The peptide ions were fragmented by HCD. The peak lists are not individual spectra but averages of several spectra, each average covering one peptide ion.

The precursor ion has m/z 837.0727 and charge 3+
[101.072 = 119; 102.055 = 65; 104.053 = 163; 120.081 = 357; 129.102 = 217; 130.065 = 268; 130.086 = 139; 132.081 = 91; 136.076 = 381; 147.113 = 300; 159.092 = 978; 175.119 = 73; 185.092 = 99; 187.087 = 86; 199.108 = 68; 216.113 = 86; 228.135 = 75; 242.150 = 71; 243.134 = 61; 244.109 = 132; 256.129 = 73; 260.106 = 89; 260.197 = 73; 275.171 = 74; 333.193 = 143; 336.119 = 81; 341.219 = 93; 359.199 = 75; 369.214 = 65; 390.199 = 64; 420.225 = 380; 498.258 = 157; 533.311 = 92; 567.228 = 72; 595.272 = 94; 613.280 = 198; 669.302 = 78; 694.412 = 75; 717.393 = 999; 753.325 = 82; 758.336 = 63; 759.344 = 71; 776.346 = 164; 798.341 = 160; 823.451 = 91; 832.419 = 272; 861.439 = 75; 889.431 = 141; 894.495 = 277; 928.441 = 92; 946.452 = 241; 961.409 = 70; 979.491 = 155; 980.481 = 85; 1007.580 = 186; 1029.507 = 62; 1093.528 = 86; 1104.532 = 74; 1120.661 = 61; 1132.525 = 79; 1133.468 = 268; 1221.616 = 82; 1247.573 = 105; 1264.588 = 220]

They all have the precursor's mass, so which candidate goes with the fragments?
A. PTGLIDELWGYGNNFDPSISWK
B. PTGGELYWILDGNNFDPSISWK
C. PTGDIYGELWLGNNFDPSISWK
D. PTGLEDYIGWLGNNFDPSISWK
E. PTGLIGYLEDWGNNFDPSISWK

D, sequence PTGLEDYIGWLGNNFDPSISWK.

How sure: 99%
Ion assignments:
imm E	102.055
imm F	120.081
y1-H2O	129.102
y1-NH3	130.086
imm Y	136.076
y1	147.113
imm W	159.092
internal PS	185.092
b2	199.108
internal GW-CO	216.113
a3	228.135
internal LE	243.134
internal GW	244.109
b3	256.129
y2	333.193
a4	341.219
y6^2+	359.199
b4	369.214
y3	420.225
b5	498.258
y4	533.311
b6-H2O	595.272
b6	613.280
y6	717.393
b7-H2O	758.336
b7	776.346
y7	832.419
a8	861.439
b8	889.431
b9-H2O	928.441
b9	946.452
y8	979.491
y8 M+1	980.481
y9	1093.528
a10	1104.532
b10	1132.525
y11-NH3	1247.573
y11	1264.588